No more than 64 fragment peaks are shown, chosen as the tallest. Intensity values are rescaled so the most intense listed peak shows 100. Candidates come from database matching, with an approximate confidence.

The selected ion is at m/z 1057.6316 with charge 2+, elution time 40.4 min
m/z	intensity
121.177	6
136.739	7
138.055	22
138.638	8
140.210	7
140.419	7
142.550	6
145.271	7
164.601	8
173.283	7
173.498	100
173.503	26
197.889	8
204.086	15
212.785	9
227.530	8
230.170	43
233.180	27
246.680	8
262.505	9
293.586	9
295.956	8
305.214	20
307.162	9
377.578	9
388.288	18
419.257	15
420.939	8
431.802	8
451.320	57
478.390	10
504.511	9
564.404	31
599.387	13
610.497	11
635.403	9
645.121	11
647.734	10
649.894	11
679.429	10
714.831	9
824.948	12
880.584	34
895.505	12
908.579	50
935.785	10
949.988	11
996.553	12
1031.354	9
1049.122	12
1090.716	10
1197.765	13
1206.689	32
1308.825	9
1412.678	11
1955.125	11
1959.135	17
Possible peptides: {"[TMTpro]-NGK[TMTpro]PITSEDIK[TMTpro]": "very high, 99%"}
Precursor error: -3.7 ppm; Intensity explained: 32%; Backbone bonds with an ion: 7 of 10; Organism: Rattus norvegicus; Observed mass: 2113.249 Da; Order not fixed by the main ion series: G2-K3, P4-I5, S7-E8
Ions assigned: y1 (451.320), y2 (564.404), y3 (679.429), y5 (895.505), y6 (996.553), y8 (1206.689), b1 (419.257), b3 (908.579), a3 (880.584), precursor-NH3²⁺ (1049.122), tag ion (305.214)

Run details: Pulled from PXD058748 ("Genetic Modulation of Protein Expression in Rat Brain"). The sample originates from Rattus norvegicus. Experimental condition: material: whole brain. Protease used: trypsin. The peptide ions were fragmented by HCD; the mass spectrometer was Orbitrap Fusion.